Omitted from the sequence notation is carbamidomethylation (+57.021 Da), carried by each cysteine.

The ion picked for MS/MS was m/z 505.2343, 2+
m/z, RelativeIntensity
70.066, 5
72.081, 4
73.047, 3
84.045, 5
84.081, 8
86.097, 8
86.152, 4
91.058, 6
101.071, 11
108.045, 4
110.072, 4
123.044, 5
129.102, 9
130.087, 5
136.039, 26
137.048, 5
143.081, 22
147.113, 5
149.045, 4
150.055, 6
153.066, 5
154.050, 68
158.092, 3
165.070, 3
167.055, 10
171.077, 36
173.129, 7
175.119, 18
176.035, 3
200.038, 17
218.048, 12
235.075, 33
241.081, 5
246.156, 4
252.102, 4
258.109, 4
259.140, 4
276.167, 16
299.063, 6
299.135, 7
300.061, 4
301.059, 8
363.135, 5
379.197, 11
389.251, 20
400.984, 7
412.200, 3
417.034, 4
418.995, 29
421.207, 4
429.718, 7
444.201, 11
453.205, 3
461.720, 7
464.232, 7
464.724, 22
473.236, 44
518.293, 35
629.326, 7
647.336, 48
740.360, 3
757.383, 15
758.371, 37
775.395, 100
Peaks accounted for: 175.119 [y1+ +R]; 276.167 [y2+ +T]; 389.251 [y3+ +L]; 518.293 [y4+ +E]; 647.336 [y5+ +E]; 775.395 [y6+ +Q]; 461.720 [y7++ +M[Oxidation]]; 235.075 [b2+ +SM[Oxidation]]; 363.135 [b3+ +Q]; 158.092 [y1-NH3+]; 259.140 [y2-NH3+]; 629.326 [y5-H2O+]; 757.383 [y6-H2O+]; 758.371 [y6-NH3+]; 379.197 [y6-H2O++]; 429.718 [y7-CH4SO++]; 453.205 [y7-NH3++]; 171.077 [b2-CH4SO+]; 299.135 [b3-CH4SO+]; 473.236 [precursor-CH4SO++]; 258.109 [internal QE]; 84.045 [immonium E-H2O]; 86.097 [immonium L/I]; 101.071 [immonium Q]
Candidates, best first:
* SM[Oxidation]QEELTR 0.99
Chemical formula: C39H68N12O17S | Theoretical neutral mass: 1008.4546 Da | Precursor error: -0.6 ppm | Share of listed intensity explained: 57% | Protein match: Cationic outer membrane protein OmpH (ompH_1, D8DT44) | Residues: 57-64 | Measured neutral mass: 1008.454 Da | Residues the ladder does not order: none

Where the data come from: The sample was taken from Segatella baroniae B14. Recorded for this sample: strain: B14; material: cells; medium: M2-B. The digest was prepared with trypsin. Fragmentation by HCD; spectra measured on Q Exactive HF.